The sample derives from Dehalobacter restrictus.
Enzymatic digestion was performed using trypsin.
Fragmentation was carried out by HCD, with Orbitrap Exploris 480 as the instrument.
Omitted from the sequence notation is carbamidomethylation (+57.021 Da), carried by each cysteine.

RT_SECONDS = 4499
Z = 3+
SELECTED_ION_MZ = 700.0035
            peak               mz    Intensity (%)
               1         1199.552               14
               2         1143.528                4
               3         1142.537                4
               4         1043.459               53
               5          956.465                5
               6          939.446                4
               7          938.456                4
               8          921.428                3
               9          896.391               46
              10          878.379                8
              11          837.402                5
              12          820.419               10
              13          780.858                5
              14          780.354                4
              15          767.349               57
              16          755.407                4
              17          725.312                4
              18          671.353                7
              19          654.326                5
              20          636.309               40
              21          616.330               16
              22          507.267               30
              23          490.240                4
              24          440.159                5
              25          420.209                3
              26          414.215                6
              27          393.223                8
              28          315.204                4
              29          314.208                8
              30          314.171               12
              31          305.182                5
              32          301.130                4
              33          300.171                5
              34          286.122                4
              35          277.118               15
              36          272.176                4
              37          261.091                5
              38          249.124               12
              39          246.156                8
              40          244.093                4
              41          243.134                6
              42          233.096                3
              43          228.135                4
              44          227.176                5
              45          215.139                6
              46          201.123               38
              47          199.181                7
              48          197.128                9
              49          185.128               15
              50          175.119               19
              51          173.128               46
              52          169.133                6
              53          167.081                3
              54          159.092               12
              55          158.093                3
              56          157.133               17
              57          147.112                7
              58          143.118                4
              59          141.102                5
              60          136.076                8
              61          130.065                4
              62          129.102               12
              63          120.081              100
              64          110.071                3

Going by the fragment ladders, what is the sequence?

Converting the precursor at m/z 700.0035 (3+) to neutral mass gives 2096.989 Da.

With water plus a proton (19.018) as the starting point, the y ladder from the C-terminus reads:
y1 175.119: +156.101 = R
y2 246.156: +71.037 = A
y3 393.223: +147.067 = F
y4 507.267: +114.044 = N
y5 636.309: +129.042 = E
y6 767.349: +131.040 = M
y7 896.391: +129.042 = E
y8 1043.459: +147.068 = F
y9 1142.537: +99.078 = V
y10 1199.552: +57.015 = G
Last y -> MH+ (whole peptide): 898.44 = an unassigned stretch

From a start of one proton (1.007), the b ions read from the N-terminal end:
b2 201.123: +200.116 = a mass that would fit L/I + S, or T + V
b3 314.208: +113.085 = L/I
b ion 671.353: +357.145 = an unassigned stretch
b ion 956.465: +285.112 = an unassigned stretch

b 671.353 plus y 1199.552 differs from the neutral mass plus two protons by 228.10 = a mass that would fit D + L/I, or E + V, or M + P, or N + N

What the steps support is [200.116 Da]L[357.145 Da][228.10 Da]GVFEMENFAR; they leave the rest open. Any L could be I.

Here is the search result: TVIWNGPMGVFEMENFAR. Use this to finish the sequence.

TV accounts for the 200.116 gap (calc. 200.116).
WNG accounts for the 357.145 gap (calc. 357.144).
PM accounts for the 228.10 gap (calc. 228.093).
Peptide mass: 2096.981 Da (calculated).

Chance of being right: 0.99
Matched peaks: imm(F) 120.081, y1-NH3 158.093, imm(W) 159.092, a2 173.128, y1 175.119, b2 201.123, int(EM-CO) 233.096, int(EN) 244.093, y2 246.156, int(FE-CO) 249.124, int(EM) 261.091, int(IW-CO) 272.176, int(FE) 277.118, int(GPM) 286.122, int(IW) 300.171, int(WN) 301.130, b3 314.208, y3 393.223, int(IWN) 414.215, y4-NH3 490.240, y4 507.267, y5 636.309, b6-NH3 654.326, b6 671.353, y6 767.349, y7-H2O 878.379, y7 896.391, b9-H2O 938.456, b9-NH3 939.446, b9 956.465, y8 1043.459, y9 1142.537, y10 1199.552